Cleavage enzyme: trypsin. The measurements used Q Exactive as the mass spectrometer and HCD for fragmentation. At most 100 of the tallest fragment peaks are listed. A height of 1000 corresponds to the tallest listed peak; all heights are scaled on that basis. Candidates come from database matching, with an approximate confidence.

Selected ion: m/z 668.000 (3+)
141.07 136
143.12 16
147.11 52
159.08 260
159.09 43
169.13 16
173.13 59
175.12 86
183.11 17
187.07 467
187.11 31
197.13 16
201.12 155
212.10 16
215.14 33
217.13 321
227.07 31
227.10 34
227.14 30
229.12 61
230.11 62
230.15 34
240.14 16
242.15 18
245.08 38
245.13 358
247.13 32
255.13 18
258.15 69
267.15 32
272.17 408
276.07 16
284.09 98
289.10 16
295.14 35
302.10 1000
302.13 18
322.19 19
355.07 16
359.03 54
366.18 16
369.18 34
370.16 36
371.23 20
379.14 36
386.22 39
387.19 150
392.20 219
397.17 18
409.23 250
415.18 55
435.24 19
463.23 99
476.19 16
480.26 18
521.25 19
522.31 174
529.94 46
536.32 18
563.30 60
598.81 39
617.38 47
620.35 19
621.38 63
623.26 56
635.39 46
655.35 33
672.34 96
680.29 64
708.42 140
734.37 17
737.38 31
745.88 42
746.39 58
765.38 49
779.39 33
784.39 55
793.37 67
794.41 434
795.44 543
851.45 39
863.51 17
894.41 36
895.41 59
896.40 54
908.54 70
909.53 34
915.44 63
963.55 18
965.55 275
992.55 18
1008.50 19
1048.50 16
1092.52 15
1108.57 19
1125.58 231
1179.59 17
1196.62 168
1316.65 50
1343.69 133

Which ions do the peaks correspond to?
159.08,a2
173.13,internal IS-CO
175.12,y1
183.11,internal IS-H2O
187.07,b2
187.11,internal SV
201.12,internal IS
217.13,internal PF-CO
227.07,internal ED-H2O
229.12,internal DL
240.14,internal GIS-H2O
245.08,internal ED
245.13,internal PF
258.15,internal GIS
267.15,internal FF-CO
272.17,y2
284.09,b3-H2O
289.10,internal AC[Carbamidomethyl]G
295.14,internal FF
302.10,b3
366.18,internal FFA
379.14,internal FAC[Carbamidomethyl]
387.19,a4
392.20,internal PFF
397.17,b4-H2O
409.23,y3
415.18,b4
463.23,internal PFFA
522.31,y4
563.30,y10++
598.81,y11++
621.38,y5
623.26,internal PFFAC[Carbamidomethyl]
672.34,y12++
680.29,internal PFFAC[Carbamidomethyl]G
708.42,y6
745.88,y13++
794.41,y14++
795.44,y7
908.54,y8
965.55,y9
1108.57,y10-NH3
1125.58,y10
1179.59,y11-NH3
1196.62,y11
1343.69,y12

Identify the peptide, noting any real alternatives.
GEDLPFFAC[Carbamidomethyl]GISSVIHPR
Estimated confidence: confident, 99%

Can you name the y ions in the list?
y1, y2, y3, y4, y5, y6, y7, y8, y9, y10, y11, y12, y13 and y14.